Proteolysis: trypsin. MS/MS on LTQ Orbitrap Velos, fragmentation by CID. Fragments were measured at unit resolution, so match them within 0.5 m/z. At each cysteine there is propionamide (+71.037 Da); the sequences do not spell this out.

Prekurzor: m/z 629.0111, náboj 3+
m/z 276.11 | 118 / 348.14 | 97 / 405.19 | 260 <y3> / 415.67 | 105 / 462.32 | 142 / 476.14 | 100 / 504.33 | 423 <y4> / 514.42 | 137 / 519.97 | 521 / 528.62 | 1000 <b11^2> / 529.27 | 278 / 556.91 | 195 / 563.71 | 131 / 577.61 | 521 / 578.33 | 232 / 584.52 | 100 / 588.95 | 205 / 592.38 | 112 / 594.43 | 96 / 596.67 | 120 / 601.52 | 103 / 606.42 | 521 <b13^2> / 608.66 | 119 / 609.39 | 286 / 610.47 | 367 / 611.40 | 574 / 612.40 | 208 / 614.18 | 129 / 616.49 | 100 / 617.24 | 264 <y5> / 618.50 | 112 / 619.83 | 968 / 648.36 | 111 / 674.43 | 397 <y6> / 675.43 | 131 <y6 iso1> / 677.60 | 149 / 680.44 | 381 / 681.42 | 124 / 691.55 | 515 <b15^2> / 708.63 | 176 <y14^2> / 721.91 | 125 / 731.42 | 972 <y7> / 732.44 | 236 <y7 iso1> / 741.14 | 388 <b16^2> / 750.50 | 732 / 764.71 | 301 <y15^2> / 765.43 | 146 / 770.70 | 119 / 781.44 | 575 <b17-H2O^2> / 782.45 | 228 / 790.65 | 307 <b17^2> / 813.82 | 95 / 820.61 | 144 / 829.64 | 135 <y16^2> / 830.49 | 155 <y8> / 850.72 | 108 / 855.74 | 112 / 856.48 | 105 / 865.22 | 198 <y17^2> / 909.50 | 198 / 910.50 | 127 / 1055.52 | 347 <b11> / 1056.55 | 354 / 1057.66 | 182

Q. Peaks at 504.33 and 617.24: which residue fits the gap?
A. The step is 112.91; leucine or isoleucine (L/I) has residue mass 113.08 and matches it.

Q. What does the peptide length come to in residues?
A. Residue count: 19.

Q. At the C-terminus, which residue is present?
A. Arginine (R).

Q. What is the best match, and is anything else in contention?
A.
1) GVAELDGKGEVVGGIVVMR, 99%

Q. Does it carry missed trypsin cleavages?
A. 1: after K8.

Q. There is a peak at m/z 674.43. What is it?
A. The signal at m/z 674.43 corresponds to y6, namely the last 6 residues (GIVVMR), charge 1+.

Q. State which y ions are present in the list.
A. y3, y4, y5, y6, y7, y8, y14, y15, y16 and y17.

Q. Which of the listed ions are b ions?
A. b11, b13, b15, b16 and b17.